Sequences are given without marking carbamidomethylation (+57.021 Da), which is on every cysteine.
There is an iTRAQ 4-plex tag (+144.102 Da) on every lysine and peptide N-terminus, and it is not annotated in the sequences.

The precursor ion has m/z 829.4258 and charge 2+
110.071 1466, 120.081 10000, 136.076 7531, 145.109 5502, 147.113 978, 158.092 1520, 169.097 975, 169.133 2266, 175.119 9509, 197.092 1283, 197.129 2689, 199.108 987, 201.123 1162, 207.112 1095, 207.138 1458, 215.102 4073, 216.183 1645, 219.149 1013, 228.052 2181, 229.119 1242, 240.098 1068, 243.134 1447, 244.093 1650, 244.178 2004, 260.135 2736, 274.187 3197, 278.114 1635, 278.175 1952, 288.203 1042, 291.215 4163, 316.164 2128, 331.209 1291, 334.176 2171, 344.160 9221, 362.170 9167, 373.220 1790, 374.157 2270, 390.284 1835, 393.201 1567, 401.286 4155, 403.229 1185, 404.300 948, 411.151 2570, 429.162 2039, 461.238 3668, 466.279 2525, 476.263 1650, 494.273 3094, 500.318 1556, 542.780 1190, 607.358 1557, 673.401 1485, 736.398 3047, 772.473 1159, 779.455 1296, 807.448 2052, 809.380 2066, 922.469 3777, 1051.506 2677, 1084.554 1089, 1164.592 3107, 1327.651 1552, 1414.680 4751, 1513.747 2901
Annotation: 175.119 y1 | 274.187 y2 | 403.229 y3 | 809.380 y6 | 922.469 y7 | 1051.506 y8 | 1164.592 y9 | 1327.651 y10 | 1414.680 y11 | 244.178 b1 | 331.209 b2 | 494.273 b3 | 607.358 b4 | 736.398 b5 | 158.092 y1-NH3 | 476.263 b3-H2O | 216.183 a1 | 466.279 a3 | 136.076 immonium Y | 145.109 intact tag
Plausible peptides:
- VSYLEIYNEEVR (confidence 0.90)
Precursor error: -6.7 ppm
Backbone bonds with an ion: 9 of 11
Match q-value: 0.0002
From protein: Kinesin-like protein KIF3A (Kif3a, P28741)
Residues: 147-158
Measured neutral mass: 1656.837 Da

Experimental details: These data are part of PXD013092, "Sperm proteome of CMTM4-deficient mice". The biological source of the sample is Mus musculus. Experimental condition: material: sperm; itraq mix: Cmtm4 knockout and wild type. Proteins were subjected to digestion with trypsin. Which instrument? Q Exactive.